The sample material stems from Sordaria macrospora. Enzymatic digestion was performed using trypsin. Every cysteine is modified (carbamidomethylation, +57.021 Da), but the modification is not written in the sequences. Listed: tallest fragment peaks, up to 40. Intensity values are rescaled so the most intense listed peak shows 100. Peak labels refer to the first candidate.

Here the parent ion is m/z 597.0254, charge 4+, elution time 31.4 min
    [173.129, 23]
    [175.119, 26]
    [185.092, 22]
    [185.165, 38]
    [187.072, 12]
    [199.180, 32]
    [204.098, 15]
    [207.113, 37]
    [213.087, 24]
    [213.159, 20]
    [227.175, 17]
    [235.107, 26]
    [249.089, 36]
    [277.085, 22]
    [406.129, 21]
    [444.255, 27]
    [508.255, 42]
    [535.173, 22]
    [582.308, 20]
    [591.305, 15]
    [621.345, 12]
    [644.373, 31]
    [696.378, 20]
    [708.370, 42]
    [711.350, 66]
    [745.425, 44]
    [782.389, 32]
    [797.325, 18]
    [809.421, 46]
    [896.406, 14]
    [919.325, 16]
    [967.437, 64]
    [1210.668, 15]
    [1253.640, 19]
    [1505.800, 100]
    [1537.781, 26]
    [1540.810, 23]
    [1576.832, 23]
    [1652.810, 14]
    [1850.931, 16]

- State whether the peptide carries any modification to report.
  Yes, it bears oxidation on M1 and oxidation on M20.

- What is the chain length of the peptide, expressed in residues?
  A total of 21 residues.

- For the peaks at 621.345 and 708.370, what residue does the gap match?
  The interval measures 87.025 and matches serine (S), residue mass 87.032.

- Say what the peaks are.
  175.119  y1+
508.255  y4+
621.345  y5+
708.370  y6+
809.421  y7+
1253.640  y11+
1537.781  y14+
1652.810  y15+
1850.931  y17+
277.085  b2+
406.129  b3+
535.173  b4+
444.255  y4-CH4SO+
644.373  y6-CH4SO+
745.425  y7-CH4SO+
213.087  b2-CH4SO+
249.089  a2+

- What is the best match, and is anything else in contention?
  - M[+15.9949]EEEPTDGVQHGHITSLSVM[+15.9949]R | high

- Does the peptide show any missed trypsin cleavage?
  Zero missed sites.

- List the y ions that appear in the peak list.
  y1, y4, y5, y6, y7, y11, y14, y15 and y17.